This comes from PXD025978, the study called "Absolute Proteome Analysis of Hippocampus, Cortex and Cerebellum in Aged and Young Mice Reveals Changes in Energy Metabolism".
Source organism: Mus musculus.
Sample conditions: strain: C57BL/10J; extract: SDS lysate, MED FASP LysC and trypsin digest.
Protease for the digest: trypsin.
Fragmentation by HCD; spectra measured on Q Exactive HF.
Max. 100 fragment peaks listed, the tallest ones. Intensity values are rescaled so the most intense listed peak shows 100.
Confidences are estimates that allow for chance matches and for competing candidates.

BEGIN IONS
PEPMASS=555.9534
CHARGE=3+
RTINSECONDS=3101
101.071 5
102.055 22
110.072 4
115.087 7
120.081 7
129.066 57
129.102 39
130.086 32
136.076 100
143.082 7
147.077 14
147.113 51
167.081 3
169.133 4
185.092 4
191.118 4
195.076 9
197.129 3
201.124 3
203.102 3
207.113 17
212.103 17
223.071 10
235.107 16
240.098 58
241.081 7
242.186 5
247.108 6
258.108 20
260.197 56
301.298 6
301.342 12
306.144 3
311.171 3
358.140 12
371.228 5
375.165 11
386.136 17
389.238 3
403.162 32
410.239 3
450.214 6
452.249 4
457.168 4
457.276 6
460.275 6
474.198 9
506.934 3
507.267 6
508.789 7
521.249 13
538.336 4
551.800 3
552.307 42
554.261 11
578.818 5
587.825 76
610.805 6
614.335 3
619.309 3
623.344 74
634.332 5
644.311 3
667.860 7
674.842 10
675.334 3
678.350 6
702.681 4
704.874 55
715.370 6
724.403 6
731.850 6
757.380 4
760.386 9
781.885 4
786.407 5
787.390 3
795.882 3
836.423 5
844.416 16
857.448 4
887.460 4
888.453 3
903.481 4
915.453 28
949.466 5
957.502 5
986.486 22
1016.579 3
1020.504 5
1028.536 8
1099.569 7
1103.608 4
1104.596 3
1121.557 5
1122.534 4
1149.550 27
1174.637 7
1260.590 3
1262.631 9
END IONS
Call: EQYAASLARSEAELK, 99%
Mods: none
Calculated monoisotopic mass: 1664.8370 Da
Precursor mass error: +0.8 ppm
Intensity explained: 60%
Bonds covered: 10 of 14
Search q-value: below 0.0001
Protein: Microtubule-actin cross-linking factor 1, isoforms 1/2/3/4 (Macf1, Q9QXZ0)
Residues: 3823-3837
Organism: Mus musculus
Residues whose order the peaks leave open: E1-Q2, A8-E11
Explained peaks: 136.076 -> Imm-Y, 587.825 -> y11^2, 623.344 -> y12^2, 240.098 -> b2-H2O, 260.197 -> y2, 704.874 -> y13^2, 147.113 -> y1, 552.307 -> y10^2, 129.102 -> y1-H2O, 130.086 -> y1-NH3, 403.162 -> b3-H2O, 102.055 -> a1, 258.108 -> b2, 207.113 -> internal-YA-CO, 235.107 -> internal-YA, 474.198 -> b4-H2O, 508.789 -> y9^2, 1174.637 -> y11, 143.082 -> internal-AA, 241.081 -> b2-NH3, 115.087 -> internal-AA-CO, 460.275 -> y4, 578.818 -> y11-H2O^2, 242.186 -> y2-H2O, 371.228 -> y3-H2O, 101.071 -> Imm-Q, 1103.608 -> y10, 452.249 -> y8^2, 903.481 -> y8, 201.124 -> internal-SL, 306.144 -> internal-YAA, 389.238 -> y3, 1260.590 -> b12-NH3, 1016.579 -> y9, 614.335 -> y12-H2O^2